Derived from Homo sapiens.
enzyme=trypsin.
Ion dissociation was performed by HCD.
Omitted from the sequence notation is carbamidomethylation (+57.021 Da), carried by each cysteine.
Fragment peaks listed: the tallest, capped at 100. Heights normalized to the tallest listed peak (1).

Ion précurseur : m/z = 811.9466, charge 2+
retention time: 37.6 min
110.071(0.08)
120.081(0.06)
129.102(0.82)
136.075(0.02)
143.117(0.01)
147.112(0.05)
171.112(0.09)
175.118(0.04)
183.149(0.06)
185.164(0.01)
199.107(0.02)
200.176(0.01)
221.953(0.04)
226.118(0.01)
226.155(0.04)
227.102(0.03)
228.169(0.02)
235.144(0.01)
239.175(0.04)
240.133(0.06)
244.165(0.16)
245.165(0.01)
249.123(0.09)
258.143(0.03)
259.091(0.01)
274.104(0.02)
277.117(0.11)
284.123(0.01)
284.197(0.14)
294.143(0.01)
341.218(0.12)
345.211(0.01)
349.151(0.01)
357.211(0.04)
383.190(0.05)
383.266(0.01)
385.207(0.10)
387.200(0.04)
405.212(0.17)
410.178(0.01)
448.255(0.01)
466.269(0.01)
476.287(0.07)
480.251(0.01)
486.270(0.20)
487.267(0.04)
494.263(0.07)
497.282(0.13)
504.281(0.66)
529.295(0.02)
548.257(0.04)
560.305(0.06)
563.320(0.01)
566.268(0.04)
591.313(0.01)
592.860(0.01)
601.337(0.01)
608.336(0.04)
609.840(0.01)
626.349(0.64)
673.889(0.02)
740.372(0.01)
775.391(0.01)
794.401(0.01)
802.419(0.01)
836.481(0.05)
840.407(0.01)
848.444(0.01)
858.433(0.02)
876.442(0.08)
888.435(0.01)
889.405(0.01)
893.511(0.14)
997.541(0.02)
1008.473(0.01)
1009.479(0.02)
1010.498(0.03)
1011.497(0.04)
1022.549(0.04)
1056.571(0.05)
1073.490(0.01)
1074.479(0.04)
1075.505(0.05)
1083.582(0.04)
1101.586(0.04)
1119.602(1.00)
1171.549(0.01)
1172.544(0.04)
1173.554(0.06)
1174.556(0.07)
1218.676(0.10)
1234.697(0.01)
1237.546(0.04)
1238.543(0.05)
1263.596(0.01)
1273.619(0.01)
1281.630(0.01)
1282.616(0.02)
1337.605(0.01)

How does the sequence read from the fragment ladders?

With a charge of 2+, the precursor at m/z 811.9466 amounts to 1621.879 Da as a neutral molecule.

We read the y series from the C-terminus, starting from water plus a proton (19.018):
y1 147.112: +128.094 = K
y2 244.165: +97.053 = P
y3 345.211: +101.046 = T
y5 529.295: +184.084 = a gap consistent with P + S
y6 626.349: +97.054 = P
y8 836.481: +210.132 = a gap consistent with L/I + P
y9 893.511: +57.030 = G
y10 1022.549: +129.038 = E
y11 1119.602: +97.053 = P
y12 1218.676: +99.074 = V
From the final y ion to the full peptide (MH+): 404.21 = an unread stretch

Take a proton (1.007) as the start and read the b series from the N-terminus:
b2 277.117: +276.110 = a gap consistent with E + F
b3 405.212: +128.095 = K
b4 504.281: +99.069 = V
b5 601.337: +97.056 = P
b ion 997.541: +396.204 = an unread stretch

The steps fix <gap 276.110>KVPEG<gap 210.132>P<gap 184.084>TPK, where a mass stands for residues that they leave open.

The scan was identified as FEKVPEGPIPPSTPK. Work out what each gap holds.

FE weighs 276.111, for the gap of 276.110.
PI weighs 210.137, for the gap of 210.132.
PS weighs 184.085, for the gap of 184.084.
Peptide mass: 1621.872 Da (calculated).

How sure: near certain, 99%
Explained peaks: y1 at 147.112, y2 at 244.165, y3 at 345.211, y5 at 529.295, y6 at 626.349, y8 at 836.481, y9 at 893.511, y10 at 1022.549, y11 at 1119.602, y11^2 at 560.305, y12 at 1218.676, y12^2 at 609.840, y13^2 at 673.889, b2 at 277.117, b3 at 405.212, b4 at 504.281, b5 at 601.337, b9 at 997.541, y1-H2O at 129.102, y2-H2O at 226.155, y6-H2O at 608.336, y11-H2O at 1101.586, b3-H2O at 387.200, b4-H2O at 486.270, a2 at 249.123, a4 at 476.287, TP-CO internal at 171.112, TP internal at 199.107, KV-CO internal at 200.176, PE internal at 227.102, KV internal at 228.169, EK-H2O internal at 240.133, EK internal at 258.143, PEG internal at 284.123, EKV internal at 357.211, VPEG internal at 383.190, PEGPI internal at 494.263, PEGPIP internal at 591.313, imm F at 120.081